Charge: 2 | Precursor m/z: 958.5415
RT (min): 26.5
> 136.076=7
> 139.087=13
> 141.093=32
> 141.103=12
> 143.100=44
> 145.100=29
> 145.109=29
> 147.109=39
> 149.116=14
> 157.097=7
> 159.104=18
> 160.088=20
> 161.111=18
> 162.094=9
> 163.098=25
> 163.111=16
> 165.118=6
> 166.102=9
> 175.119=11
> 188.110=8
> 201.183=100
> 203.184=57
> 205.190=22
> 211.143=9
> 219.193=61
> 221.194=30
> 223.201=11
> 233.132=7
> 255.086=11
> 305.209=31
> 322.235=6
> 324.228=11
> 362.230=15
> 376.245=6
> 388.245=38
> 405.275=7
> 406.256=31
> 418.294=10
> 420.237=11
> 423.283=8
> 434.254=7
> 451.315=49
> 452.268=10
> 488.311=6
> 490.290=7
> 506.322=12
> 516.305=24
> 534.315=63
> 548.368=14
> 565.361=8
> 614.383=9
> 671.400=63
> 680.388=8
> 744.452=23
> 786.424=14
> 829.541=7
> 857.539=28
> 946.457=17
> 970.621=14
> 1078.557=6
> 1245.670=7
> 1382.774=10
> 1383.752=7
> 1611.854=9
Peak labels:
ion	m/z
y1	451.315
y2	614.383
y3	671.400
y4	786.424
y5	946.457
y9	1382.774
b1	406.256
b2	534.315
b4	744.452
b5	857.539
b6	970.621
b8	1245.670
b2-H2O	516.305
a2	506.322
a5	829.541
int. PLL	324.228
immonium Y	136.076
whole tag	305.209
Best candidate: (itraq8)-TQPLLIC(cam)N(deam)GYK(itraq8)
Confidence: very high
Theoretical neutral mass: 1915.0698 Da; Precursor mass error: -0.7 ppm; Backbone bonds with an ion: 9 of 10; From protein: Biosynthetic arginine decarboxylase (speA, B0JUQ5); Protein positions: 180-190

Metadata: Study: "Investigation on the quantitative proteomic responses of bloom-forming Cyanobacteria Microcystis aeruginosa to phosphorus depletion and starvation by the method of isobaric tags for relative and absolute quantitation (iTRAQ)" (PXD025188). Sample origin: Microcystis aeruginosa. Conditions of this sample: strain: FACHB-905; material: cells; medium: BG-11 with varied phosphorus; time: 7 days; mixed conditions: phosphorus 5.4 mg/L (2 replicates), 0.054 mg/L (3 replicates), 0 mg/L (3 replicates); fraction: SCX fraction 5. Peptides were produced with trypsin as the protease. Tandem mass spectra were obtained on Q Exactive HF by means of HCD fragmentation.